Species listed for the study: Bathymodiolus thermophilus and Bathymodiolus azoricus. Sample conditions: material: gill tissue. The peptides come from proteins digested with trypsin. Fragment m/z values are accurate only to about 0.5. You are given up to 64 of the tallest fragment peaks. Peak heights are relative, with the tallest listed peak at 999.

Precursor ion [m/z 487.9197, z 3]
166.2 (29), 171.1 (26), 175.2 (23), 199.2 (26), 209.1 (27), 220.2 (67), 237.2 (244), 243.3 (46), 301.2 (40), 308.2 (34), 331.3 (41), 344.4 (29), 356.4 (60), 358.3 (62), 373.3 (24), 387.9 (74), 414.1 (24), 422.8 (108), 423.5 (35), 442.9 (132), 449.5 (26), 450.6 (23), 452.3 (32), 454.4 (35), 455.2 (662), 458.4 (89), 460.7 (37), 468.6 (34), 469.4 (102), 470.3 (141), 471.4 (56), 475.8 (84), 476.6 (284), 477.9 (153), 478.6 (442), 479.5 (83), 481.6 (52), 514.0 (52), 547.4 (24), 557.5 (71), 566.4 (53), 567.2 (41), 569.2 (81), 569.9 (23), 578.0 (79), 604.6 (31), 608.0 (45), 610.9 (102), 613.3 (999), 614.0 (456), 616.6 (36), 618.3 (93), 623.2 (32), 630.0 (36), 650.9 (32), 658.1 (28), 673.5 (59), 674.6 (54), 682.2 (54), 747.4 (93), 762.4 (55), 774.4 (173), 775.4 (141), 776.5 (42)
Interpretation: VHAQAAHEASEIAK, very strong, 99%
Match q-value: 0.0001
Measured neutral mass: 1460.737 Da
Order not fixed by the main ion series: Q4-A5, S10-E11, I12-K14
Peaks accounted for:
- 209.1: a2+
- 237.2: b2+
- 308.2: b3+
- 331.3: y3+
- 422.8: b8++
- 442.9: y8++
- 455.2: y13+++
- 458.4: b9++
- 469.4: y9-H2O++
- 478.6: y9++
- 547.4: y5+
- 613.3: y12++
- 618.3: y6+
- 747.4: y7+